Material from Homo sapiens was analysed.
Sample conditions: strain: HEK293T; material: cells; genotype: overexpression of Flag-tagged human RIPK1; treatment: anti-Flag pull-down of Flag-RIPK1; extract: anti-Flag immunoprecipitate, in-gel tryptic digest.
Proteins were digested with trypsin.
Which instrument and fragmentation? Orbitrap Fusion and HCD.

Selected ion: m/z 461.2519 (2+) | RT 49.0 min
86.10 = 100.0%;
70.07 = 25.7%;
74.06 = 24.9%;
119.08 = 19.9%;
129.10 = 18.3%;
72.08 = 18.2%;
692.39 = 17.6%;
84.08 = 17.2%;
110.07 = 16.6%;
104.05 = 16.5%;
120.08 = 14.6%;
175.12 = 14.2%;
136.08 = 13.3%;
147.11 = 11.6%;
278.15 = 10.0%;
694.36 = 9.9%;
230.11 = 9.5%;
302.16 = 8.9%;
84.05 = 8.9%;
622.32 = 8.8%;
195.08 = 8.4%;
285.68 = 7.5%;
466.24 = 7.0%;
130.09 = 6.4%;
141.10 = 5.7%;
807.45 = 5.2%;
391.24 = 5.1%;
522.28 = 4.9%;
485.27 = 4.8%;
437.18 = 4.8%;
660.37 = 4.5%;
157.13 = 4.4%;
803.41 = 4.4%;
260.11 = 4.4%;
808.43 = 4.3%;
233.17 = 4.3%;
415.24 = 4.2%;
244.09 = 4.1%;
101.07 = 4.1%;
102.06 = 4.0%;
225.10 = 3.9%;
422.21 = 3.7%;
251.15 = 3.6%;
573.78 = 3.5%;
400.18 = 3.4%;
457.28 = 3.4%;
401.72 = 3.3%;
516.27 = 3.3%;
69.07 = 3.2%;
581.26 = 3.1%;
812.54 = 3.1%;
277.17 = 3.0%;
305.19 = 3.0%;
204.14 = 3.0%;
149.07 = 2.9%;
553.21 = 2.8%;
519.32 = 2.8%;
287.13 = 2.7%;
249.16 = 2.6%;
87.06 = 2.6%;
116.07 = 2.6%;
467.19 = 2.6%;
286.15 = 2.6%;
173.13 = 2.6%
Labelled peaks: 147.11 is y1 +K, 278.15 is y2 +M, 391.24 is y3 +I, 522.28 is y4 +M, 692.39 is y6 +GL, 230.11 is b2 +TQ, 287.13 is b3 +G, 129.10 is y1-H2O, 130.09 is y1-NH3, 803.41 is y7-NH3, 74.06 is a1, 302.16 is internal GLM, 84.05 is imm(Q-NH3), 84.08 is imm(K-NH3), 86.10 is imm(L/I), 101.07 is imm(Q), 104.05 is imm(M)
Peptide: TQGLMIMK - 99%
Modifications: none; Calculated monoisotopic mass: 920.4823 Da; Error: +7.5 ppm; Matched intensity: 48%; Bond coverage: 6 of 7; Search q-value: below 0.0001; Protein match: Receptor-interacting serine/threonine-protein kinase 1 (RIPK1, Q13546); Residues: 38-45; Taxon: Homo sapiens; Precursor neutral mass: 920.489 Da